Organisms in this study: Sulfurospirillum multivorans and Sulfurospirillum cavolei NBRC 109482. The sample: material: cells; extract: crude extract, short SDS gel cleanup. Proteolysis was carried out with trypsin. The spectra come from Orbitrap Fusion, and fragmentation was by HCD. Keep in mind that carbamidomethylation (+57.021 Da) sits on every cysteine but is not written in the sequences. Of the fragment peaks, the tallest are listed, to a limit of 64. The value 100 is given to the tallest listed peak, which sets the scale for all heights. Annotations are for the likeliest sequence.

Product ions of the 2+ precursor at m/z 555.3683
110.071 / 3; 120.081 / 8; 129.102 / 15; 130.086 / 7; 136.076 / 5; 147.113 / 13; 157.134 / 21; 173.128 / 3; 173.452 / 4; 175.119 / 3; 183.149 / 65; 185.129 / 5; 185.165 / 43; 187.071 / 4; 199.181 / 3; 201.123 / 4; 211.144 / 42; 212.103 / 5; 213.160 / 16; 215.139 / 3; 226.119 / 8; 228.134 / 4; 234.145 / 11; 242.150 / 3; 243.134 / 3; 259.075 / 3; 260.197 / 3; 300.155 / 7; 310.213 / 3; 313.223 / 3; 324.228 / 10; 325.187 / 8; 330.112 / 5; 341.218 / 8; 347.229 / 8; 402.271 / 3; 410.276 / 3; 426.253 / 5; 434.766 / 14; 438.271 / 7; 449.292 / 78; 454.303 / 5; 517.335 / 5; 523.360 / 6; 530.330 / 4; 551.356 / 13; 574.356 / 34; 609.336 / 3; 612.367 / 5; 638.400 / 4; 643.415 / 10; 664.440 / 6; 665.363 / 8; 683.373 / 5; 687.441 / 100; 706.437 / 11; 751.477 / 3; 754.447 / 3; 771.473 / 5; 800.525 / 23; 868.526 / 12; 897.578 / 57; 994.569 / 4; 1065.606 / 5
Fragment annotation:
m/z 147.113: y1 +K
m/z 234.145: y2 +S
m/z 347.229: y3 +I
m/z 517.335: y5 +GI
m/z 574.356: y6 +G
m/z 687.441: y7 +L
m/z 800.525: y8 +I
m/z 897.578: y9 +P
m/z 449.292: y9 2+
m/z 213.160: b2 +VL
m/z 310.213: b3 +P
m/z 129.102: y1-H2O
m/z 130.086: y1-NH3
m/z 185.165: a2
m/z 173.128: internal-IS-CO
m/z 183.149: internal-LP-CO
m/z 201.123: internal-IS
m/z 211.144: internal-LP
m/z 228.134: internal-LGG
m/z 324.228: internal-LPI
m/z 341.218: internal-ILGG
m/z 438.271: internal-PILGG
m/z 551.356: internal-PILGGI
Putative IDs: {"VLPILGGIISK": 0.99}
Chemical formula: C53H96N12O13
Monoisotopic mass: 1108.7220 Da
Mass error: +0.1 ppm
Bond coverage: 8 of 10
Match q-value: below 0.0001
Neutral mass: 1108.722 Da
Order not fixed by the main ion series: V1-L2, G7-I8